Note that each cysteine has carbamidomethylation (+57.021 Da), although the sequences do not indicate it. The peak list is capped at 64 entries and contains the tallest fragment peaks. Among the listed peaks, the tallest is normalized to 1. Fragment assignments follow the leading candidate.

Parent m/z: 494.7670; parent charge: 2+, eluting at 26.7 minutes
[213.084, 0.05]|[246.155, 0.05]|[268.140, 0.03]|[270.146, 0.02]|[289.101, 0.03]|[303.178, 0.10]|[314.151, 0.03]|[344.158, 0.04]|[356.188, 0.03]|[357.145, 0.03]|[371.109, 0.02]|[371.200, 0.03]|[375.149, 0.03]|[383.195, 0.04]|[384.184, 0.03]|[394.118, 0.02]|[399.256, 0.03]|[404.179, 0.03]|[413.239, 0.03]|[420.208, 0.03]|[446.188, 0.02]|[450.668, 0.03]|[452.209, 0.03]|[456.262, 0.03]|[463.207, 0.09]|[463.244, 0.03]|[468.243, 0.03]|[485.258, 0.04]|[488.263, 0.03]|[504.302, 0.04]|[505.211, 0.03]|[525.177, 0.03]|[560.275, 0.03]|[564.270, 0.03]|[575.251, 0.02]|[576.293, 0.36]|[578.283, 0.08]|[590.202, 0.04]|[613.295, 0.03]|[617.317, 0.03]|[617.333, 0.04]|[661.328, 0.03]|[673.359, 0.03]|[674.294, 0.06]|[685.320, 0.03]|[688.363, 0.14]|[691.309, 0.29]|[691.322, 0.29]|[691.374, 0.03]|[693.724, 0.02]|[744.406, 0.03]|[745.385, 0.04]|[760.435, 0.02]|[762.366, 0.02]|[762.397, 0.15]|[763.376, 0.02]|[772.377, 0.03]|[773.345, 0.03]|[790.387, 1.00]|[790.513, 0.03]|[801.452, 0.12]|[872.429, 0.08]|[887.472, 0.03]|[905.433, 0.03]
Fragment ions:
y2+ +QR 303.178
y3+ +C 463.207
y4+ +L 576.293
y5+ +D 691.322
y6+ +V 790.387
b4+ 413.239
y3-NH3+ 446.188
y5-NH3+ 674.294
y6-H2O+ 772.377
y7-NH3+ 872.429
Best hit: VVVDLCQR
Probability correct: 99%
Lower-ranked matches: none
Mods: only the fixed ones
Calculated monoisotopic mass: 987.5172 Da
Cleavages seen: 5 of 7
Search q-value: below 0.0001
Observed mass: 987.519 Da
Stretches of unproven order: Q7-R8

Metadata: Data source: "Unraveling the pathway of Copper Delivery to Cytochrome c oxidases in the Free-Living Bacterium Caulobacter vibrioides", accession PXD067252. Sample species: Caulobacter vibrioides NA1000. Sample conditions: strain: NA1000; material: whole cells. Enzymatic digestion was performed using trypsin. Instrument = timsTOF Pro.